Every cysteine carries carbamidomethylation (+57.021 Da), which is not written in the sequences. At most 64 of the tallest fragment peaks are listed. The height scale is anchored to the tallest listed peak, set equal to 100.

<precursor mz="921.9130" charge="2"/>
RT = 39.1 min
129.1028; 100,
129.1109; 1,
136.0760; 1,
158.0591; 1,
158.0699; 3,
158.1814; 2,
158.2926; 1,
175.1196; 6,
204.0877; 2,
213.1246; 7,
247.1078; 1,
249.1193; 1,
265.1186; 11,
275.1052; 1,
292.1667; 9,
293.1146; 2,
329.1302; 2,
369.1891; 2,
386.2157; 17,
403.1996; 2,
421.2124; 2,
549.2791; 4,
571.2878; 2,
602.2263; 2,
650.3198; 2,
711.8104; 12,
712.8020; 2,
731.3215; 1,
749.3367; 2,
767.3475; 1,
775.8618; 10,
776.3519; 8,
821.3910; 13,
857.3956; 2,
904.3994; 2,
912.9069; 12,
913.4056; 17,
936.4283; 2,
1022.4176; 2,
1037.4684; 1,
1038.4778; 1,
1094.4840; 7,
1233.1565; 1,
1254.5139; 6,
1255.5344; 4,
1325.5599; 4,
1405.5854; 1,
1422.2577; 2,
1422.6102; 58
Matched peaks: 175.1196 -> y1 +R | 386.2157 -> y3 +PN | 549.2791 -> y4 +Y | 650.3198 -> y5 +T | 821.3910 -> y7 +GN | 936.4283 -> y8 +D | 1037.4684 -> y9 +T | 1094.4840 -> y10 +G | 1254.5139 -> y11 +C | 1325.5599 -> y12 +A | 1422.6102 -> y13 +P | 711.8104 -> y13^2 | 775.8618 -> y14^2 +K | 857.3956 -> y15^2 +Y | 293.1146 -> b2 +EY | 421.2124 -> b3 +K | 749.3367 -> b6 +PAC | 1022.4176 -> b9 +GTD | 369.1891 -> y3-NH3 | 1405.5854 -> y13-NH3 | 767.3475 -> y14-NH3^2 | 275.1052 -> b2-H2O | 403.1996 -> b3-H2O | 571.2878 -> b5-H2O | 731.3215 -> b6-H2O | 265.1186 -> a2 | 912.9069 -> precursor-H2O^2 | 913.4056 -> precursor-NH3^2 | 292.1667 -> int(YK) | 329.1302 -> int(PAC) | 602.2263 -> int(PACGTD) | 136.0760 -> immonium Y | 1038.4778 -> y9 iso1
Best candidate: EYKPACGTDGNTYPNR
How sure: 99%
Alternatives: -
Elemental formula: C77H115N23O28S; Calculated mass: 1841.8003 Da; Error: +6.1 ppm; Share of listed intensity explained: 61%; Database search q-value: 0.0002; Protein match: Kazal-like domain-containing protein (NEMVEDRAFT_v1g113651, A7SCV8); Location: 122-137

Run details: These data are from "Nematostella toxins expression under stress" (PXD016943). The sample originates from Nematostella vectensis. The peptides result from digestion with trypsin. The mass spectrometer used was Q Exactive, with HCD as the fragmentation method.